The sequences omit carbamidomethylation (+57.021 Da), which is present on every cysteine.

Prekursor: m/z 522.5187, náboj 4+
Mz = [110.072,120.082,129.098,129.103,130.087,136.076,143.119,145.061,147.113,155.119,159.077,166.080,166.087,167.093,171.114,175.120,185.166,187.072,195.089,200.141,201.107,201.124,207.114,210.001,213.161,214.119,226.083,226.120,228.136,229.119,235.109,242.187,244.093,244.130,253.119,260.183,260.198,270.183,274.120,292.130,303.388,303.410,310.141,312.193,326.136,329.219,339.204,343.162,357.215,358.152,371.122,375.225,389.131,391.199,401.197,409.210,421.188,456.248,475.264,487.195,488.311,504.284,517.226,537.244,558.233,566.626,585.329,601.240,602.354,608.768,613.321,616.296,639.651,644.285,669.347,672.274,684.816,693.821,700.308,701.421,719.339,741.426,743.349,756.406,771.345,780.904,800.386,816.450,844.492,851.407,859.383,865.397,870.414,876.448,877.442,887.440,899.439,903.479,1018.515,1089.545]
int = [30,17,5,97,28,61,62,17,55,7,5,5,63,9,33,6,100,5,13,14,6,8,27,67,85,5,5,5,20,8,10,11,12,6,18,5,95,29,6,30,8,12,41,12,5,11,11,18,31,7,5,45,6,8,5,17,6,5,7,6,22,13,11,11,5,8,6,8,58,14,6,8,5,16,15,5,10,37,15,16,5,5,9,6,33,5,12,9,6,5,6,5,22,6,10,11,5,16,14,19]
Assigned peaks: 147.113 y1; 260.198 y2; 375.225 y3; 488.311 y4; 602.354 y5; 701.421 y6; 816.450 y7; 903.479 y8; 1018.515 y9; 1089.545 y10; 877.442 y16²⁺; 639.651 y17³⁺; 171.114 b2; 391.199 b4; 771.345 b7; 870.414 b8; 693.821 b13²⁺; 743.349 b14²⁺; 129.103 y1-H2O; 130.087 y1-NH3; 242.187 y2-H2O; 357.215 y3-H2O; 585.329 y5-NH3; 684.816 b13-H2O²⁺; 143.119 a2; 159.077 internal AD-CO; 167.093 internal GH-CO; 187.072 internal AD; 195.089 internal GH; 200.141 internal KA; 201.124 internal ID-CO; 207.114 internal AY-CO; 214.119 internal NV; 226.083 internal EN-H2O; 228.136 internal NI; 229.119 internal ID; 235.109 internal AY; 244.093 internal EN; 292.130 internal AYG; 343.162 internal ENV; 358.152 internal YGH; 389.131 internal ADSD; 456.248 internal NIDL; 487.195 internal YGHE; 110.072 imm H; 136.076 imm Y
Best candidate: VAYGHENVKADSDVNIDLK [very high, 99%]
Modifications: none
Chemical formula: C90H143N25O32
Mass error: +6.0 ppm
Matched intensity: 57%
Cleavages seen: 15 of 18
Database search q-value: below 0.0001
From protein: Voltage-dependent anion-selective channel (porin, Q94920)
Residues: 115-133
Observed mass: 2086.046 Da
Residues whose order the peaks leave open: V1-A2, H5-N7

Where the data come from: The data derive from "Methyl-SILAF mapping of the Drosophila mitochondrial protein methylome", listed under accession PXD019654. Sample origin: Drosophila melanogaster. Enzyme used for proteolysis: trypsin. Ions fragmented via HCD.